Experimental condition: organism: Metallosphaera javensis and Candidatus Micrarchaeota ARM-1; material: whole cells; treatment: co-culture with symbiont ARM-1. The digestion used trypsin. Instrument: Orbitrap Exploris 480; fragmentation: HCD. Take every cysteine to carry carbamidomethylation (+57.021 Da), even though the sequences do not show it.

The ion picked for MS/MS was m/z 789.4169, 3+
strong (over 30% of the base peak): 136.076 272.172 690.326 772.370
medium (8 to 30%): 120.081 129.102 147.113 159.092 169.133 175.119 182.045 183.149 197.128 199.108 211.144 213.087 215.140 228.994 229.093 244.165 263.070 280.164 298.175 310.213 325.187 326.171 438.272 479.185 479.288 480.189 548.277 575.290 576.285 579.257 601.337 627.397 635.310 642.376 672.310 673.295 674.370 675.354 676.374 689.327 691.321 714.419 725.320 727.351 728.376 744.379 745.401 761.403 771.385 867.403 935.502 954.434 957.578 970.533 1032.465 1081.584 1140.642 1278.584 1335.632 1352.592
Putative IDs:
- GKVYEYEYYTLPLNLYIPK [60%]
Measured neutral mass: 2365.229 Da
Peak labels: 136.076: Imm-Y, 129.102: y1-H2O, 244.165: y2, 957.578: y8, 147.113: y1, 479.288: y8++, 1032.465: b8